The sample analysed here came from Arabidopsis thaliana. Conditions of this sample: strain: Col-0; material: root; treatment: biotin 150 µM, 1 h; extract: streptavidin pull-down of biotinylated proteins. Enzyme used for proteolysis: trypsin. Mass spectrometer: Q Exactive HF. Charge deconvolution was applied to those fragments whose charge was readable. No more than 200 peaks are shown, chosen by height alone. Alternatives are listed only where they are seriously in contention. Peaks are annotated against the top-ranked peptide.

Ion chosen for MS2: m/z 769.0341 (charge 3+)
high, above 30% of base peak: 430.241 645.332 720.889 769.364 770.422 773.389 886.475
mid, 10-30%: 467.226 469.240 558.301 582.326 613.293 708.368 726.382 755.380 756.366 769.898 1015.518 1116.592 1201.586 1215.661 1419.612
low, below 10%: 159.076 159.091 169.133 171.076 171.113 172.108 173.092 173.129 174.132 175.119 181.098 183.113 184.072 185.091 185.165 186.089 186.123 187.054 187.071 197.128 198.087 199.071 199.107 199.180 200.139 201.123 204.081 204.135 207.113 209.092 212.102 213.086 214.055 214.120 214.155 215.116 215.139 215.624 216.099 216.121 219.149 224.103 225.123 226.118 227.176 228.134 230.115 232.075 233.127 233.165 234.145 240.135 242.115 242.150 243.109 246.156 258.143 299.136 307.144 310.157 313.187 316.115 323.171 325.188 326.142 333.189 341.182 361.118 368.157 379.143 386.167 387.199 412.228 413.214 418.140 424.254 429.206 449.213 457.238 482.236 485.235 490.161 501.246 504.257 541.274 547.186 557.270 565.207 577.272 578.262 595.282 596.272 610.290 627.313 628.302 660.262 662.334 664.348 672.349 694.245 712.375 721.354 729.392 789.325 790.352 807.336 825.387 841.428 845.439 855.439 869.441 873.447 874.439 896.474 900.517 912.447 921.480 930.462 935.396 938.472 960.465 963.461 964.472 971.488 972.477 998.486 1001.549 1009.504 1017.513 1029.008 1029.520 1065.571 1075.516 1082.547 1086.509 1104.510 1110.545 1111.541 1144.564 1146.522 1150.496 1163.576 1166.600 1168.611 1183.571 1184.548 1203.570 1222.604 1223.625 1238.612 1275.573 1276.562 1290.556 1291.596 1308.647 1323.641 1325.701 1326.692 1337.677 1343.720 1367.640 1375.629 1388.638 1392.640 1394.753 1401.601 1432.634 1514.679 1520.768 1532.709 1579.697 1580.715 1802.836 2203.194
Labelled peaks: 159.076 = internal SA, 175.119 = y1, 185.091 = internal SP, 187.071 = internal GE, 198.087 = internal QS-H2O, 200.139 = internal VQ-CO, 204.081 = internal GC[+71.0371]-CO, 207.113 = y4-NH3++, 214.120 = a3, 214.155 = internal QI-CO, 215.624 = y4++, 216.099 = internal QS, 224.103 = b3-H2O, 226.118 = internal QP, 228.134 = internal VQ, 232.075 = internal GC[+71.0371], 242.115 = b3, 242.150 = internal QI, 246.156 = y2, 299.136 = b4, 316.115 = internal GEE, 323.171 = y6++, 333.189 = y3, 341.182 = internal PGSV, 361.118 = internal C[+71.0371]GE, 368.157 = b5-H2O, 379.143 = internal FGC[+71.0371], 386.167 = b5, 387.199 = y7++, 412.228 = y4-H2O, 413.214 = y4-NH3, 418.140 = internal GC[+71.0371]GE, 430.241 = y4, 457.238 = a6, 467.226 = b6-H2O, 469.240 = internal PGSVQ, 485.235 = b6, 490.161 = internal C[+71.0371]GEE, 541.274 = y5-NH3, 558.301 = y5, 582.326 = internal PGSVQI, 595.282 = b7-H2O, 596.272 = b7-NH3, 613.293 = b7, 627.313 = y6-H2O, 628.302 = y6-NH3, 645.332 = y6, 708.368 = b8-H2O, 726.382 = b8, 755.380 = y7-H2O, 756.366 = y7-NH3, 773.389 = y7, 790.352 = y14++, 855.439 = b9-H2O, 869.441 = y8-NH3, 873.447 = b9, 886.475 = y8, 912.447 = b10-H2O, 930.462 = b10, 960.465 = y17++, 998.486 = y9-NH3, 1015.518 = y9, 1086.509 = b11-H2O, 1104.510 = b11, 1144.564 = y10, 1183.571 = y11-H2O, 1184.548 = y11-NH3, 1201.586 = y11, 1375.629 = y12, 1401.601 = b14-H2O, 1419.612 = b14, 1432.634 = y13, 1514.679 = b15-H2O, 1532.709 = b15, 1579.697 = y14, 1802.836 = y16-H2O
First choice: GSPGSVQIFGC[+71.0371]GEELQSQPSAR, probability 75%